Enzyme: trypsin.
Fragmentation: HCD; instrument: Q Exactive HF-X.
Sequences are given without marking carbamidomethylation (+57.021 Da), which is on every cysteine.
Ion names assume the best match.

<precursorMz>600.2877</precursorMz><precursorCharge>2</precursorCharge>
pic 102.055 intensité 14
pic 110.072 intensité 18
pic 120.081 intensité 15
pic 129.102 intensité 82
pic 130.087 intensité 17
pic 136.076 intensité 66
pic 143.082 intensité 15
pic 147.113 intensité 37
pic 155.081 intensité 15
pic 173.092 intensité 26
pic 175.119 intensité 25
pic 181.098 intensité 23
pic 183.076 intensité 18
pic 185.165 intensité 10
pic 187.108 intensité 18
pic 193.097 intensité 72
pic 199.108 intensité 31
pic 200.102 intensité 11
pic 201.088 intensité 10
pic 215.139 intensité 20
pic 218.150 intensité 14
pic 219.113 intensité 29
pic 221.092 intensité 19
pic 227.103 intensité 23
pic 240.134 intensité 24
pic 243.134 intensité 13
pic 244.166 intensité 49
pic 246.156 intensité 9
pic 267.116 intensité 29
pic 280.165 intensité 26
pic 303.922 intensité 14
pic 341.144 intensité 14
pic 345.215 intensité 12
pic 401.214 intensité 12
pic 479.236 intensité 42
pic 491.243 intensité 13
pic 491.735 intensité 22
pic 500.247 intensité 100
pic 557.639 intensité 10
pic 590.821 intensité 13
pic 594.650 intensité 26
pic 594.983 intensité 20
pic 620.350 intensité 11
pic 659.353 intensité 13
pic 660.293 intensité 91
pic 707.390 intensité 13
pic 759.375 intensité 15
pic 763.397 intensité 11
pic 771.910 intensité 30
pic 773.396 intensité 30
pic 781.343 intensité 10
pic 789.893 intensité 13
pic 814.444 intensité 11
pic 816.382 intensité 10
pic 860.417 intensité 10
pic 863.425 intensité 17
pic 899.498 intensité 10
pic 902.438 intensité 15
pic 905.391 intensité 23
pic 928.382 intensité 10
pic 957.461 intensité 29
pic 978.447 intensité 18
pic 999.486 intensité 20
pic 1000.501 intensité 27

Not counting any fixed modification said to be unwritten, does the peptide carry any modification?
Negative.

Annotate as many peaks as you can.
a1+ (102.06) | y1-H2O+ (129.10) | y1-NH3+ (130.09) | y1+ (147.11) | a2+ (173.09) | b2-H2O+ (183.08) | b2+ (201.09) | y2+ (244.17) | internal PEN (341.14) | y3+ (345.22) | y8-H2O++ (491.24) | y8-NH3++ (491.74) | y8++ (500.25) | y5+ (659.35) | y6+ (773.40) | y7+ (902.44) | y8+ (999.49)

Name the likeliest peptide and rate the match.
EAPENWQTPK 0.99

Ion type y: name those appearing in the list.
y1, y2, y3, y5, y6, y7 and y8.